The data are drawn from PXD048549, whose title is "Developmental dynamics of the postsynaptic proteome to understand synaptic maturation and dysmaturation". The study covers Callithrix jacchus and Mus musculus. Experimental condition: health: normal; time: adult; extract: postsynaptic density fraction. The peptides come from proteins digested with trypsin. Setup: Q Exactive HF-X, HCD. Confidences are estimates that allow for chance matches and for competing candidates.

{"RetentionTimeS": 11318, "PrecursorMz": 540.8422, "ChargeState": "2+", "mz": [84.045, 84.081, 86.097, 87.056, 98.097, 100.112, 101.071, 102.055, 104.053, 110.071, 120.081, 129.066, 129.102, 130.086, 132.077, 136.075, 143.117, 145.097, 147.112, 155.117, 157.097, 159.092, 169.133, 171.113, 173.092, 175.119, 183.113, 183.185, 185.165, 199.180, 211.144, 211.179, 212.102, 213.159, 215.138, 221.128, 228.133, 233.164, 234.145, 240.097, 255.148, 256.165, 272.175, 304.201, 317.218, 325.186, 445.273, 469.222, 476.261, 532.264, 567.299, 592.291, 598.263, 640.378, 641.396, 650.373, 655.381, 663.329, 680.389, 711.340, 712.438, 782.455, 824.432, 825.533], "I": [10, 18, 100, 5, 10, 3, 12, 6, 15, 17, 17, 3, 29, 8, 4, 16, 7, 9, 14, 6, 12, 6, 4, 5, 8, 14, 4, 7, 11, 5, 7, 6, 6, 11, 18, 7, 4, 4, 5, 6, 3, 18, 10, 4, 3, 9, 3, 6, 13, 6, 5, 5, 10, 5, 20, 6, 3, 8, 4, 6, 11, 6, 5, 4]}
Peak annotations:
| m/z | ion |
|---|---|
| 147.112 | y1 |
| 317.218 | y3 |
| 445.273 | y4 |
| 641.396 | y6 |
| 712.438 | y7 |
| 157.097 | b2 |
| 256.165 | b3 |
| 130.086 | y1-NH3 |
| 129.102 | a2 |
| 325.186 | int. PVQ |
| 84.045 | imm(Q-NH3) |
| 84.081 | imm(K-NH3) |
| 86.097 | imm(L/I) |
| 101.071 | imm(Q) |
Sequences that fit:
1) GVVLAPVQLGK: high, 99%
Mods: none | Elemental formula: C50H89N13O13 | Share of listed intensity explained: 42% | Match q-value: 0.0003 | Neutral mass: 1079.670 Da | Order not fixed by the main ion series: G1-V2, P6-V7, L9-G10